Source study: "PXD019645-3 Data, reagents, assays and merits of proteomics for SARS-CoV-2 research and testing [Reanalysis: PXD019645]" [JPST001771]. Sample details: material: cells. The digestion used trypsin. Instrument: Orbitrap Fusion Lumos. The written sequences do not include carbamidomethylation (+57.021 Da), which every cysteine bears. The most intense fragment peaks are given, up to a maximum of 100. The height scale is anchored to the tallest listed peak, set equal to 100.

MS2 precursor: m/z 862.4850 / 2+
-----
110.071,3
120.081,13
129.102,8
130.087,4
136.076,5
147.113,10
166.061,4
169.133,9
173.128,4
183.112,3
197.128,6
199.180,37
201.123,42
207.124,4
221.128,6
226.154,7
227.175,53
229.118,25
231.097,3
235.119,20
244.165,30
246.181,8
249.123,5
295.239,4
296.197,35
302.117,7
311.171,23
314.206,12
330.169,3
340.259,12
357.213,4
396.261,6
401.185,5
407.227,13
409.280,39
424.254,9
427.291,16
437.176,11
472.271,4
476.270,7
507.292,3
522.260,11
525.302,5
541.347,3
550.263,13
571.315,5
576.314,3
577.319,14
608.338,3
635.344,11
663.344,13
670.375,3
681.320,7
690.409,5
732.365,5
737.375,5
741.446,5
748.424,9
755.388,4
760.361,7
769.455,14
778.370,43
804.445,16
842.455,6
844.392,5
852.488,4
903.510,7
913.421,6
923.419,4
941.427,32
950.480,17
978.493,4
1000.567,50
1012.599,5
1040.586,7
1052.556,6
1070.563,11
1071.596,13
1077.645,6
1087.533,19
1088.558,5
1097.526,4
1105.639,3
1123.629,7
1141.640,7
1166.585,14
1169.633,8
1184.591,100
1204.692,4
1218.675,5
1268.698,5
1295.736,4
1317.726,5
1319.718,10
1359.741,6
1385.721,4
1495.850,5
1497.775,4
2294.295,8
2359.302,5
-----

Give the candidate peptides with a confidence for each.
* LLLSIPHSDLLDYPK (99%)

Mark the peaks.
110.07 immonium H, 129.10 y1-H2O, 130.09 y1-NH3, 136.08 immonium Y, 147.11 y1, 199.18 a2, 226.15 y2-H2O, 227.18 b2, 244.17 y2, 296.20 LLS-H2O internal, 314.21 LLS internal, 340.26 b3, 407.23 y3, 409.28 b4-H2O, 427.29 b4, 437.18 PHSD internal, 522.26 y4, 550.26 PHSDL internal, 635.34 y5, 663.34 PHSDLL internal, 748.42 y6, 950.48 y8, 1087.53 y9, 1166.59 y10-H2O, 1184.59 y10, 1317.73 b12